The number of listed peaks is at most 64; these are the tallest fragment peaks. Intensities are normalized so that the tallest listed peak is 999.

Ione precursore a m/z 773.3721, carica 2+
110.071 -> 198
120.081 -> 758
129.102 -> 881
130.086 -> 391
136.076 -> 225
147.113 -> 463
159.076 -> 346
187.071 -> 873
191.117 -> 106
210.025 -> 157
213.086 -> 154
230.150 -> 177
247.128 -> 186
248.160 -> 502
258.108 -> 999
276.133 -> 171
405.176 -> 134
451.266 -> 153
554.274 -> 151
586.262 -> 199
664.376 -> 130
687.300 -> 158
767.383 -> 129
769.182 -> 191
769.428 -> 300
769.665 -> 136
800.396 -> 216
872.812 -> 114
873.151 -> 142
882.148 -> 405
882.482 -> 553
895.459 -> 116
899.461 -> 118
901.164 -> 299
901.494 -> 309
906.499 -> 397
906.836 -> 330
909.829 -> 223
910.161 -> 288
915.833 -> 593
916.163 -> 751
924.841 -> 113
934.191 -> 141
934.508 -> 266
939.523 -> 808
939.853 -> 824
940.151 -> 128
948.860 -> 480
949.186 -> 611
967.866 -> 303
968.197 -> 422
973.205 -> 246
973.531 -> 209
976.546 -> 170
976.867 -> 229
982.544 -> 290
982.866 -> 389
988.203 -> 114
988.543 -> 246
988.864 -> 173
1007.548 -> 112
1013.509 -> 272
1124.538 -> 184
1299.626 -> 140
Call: DAAFQNVLTHVCLD [99%]
Mods: none; Elemental formula: C67H104N18O22S; Precursor error: +0.2 ppm; Intensity explained: 24%; Bonds covered: 8 of 13; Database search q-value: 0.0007; Measured neutral mass: 1544.730 Da; Order taken from the database: D1-A2, L8-T9, H10-C12, L13-D14
Fragment matches: 110.071 = imm H | 120.081 = imm F | 159.076 = a2 | 187.071 = b2 | 247.128 = y2 | 258.108 = b3 | 405.176 = b4 | 451.266 = internal VLTH | 586.262 = y5 | 800.396 = y7 | 899.461 = y8 | 1013.509 = y9 | 1124.538 = y10-NH3 | 1299.626 = b12

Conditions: The study's record names Homo sapiens and Mus musculus. Digestion: trypsin. Analysis was carried out on Q Exactive.